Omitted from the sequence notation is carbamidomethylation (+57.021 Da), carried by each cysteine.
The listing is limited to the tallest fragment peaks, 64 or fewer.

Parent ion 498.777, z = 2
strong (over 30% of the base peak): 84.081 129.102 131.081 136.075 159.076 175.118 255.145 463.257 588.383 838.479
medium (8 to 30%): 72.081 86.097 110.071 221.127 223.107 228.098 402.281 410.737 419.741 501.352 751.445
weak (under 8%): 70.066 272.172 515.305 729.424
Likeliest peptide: ASSYSVVKR
How sure: high, 99%
Alternative assignments: none found
Elemental formula: C43H73N13O14 | Theoretical neutral mass: 995.5400 Da | Bond coverage: 7 of 8 | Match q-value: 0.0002 | Neutral mass: 995.539 Da
Identified fragments: 588.383 = y5, 175.118 = y1, 84.081 = imm K-NH3, 463.257 = y8^2+, 838.479 = y7, 136.075 = imm Y, 131.081 = a2, 159.076 = b2, 419.741 = y7^2+, 410.737 = y7-H2O^2+, 751.445 = y6, 228.098 = b3-H2O, 402.281 = y3, 501.352 = y4, 72.081 = imm V

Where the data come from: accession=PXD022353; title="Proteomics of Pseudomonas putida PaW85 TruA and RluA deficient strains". Taxon: Pseudomonas putida KT2440. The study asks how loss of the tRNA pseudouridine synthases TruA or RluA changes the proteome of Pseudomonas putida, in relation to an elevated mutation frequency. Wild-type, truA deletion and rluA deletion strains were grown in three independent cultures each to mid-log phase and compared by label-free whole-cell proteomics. Recorded for this sample: strain: PaW85 (KT2440 isogenic); material: whole cells; genotype: wild type; medium: M9 glucose + casamino acids; time: mid-log phase. Peptides were produced with trypsin as the protease. Instrument = LTQ Orbitrap XL.